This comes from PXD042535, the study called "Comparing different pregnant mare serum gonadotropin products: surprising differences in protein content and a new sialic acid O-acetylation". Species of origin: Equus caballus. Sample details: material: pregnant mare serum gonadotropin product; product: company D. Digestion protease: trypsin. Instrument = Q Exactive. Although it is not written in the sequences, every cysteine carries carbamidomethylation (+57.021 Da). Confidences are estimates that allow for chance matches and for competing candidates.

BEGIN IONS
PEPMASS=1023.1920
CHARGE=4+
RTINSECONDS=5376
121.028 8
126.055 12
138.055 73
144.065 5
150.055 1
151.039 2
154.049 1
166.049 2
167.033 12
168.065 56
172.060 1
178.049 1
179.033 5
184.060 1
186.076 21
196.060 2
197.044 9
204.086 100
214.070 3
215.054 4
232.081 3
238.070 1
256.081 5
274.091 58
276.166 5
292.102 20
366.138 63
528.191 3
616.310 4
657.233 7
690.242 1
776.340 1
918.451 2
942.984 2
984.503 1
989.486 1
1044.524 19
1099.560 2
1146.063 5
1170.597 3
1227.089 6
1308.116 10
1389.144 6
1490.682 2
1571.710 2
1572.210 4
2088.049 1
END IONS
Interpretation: KVCLDCPLLAPLN(+2204.77)DTR (prob. 0.90)
Mods: an N-glycan of composition HexNAc4Hex5NeuAc2 on N13
Chemical formula: C164H273N29O86S2
Calculated monoisotopic mass: 4088.7322 Da
Mass error: +1.6 ppm
Explained intensity: 85%
Protein match: Alpha-2-HS-glycoprotein (AHSG, A0A5F5Q0V8)
Protein positions: 143-158
Order not shown by the fragments: K1-D5, P7-L9, P11-D14, T15-R16
Assigned peaks: {"ox HexNAc": 204.086, "ox HexNAc fragment": 138.055, "ox HexHexNAc": 366.138, "ox NeuAc-H2O": 274.091, "ox HexNAc-2H2O": 168.065, "ox HexNAc-H2O": 186.076, "ox NeuAc": 292.102, "Y1++": 1044.524, "Y4++": 1308.116, "ox HexHexNAcNeuAc": 657.233, "Y3++": 1227.089, "Y5++": 1389.144, "Y2++": 1146.063, "y2": 276.166, "ox HexNAc fragment": 144.065, "b5": 616.310, "ox Hex2HexNAc": 528.191, "b10": 1170.597, "b9": 1099.560, "Y0++": 942.984, "b6": 776.340, "Y1": 2088.049}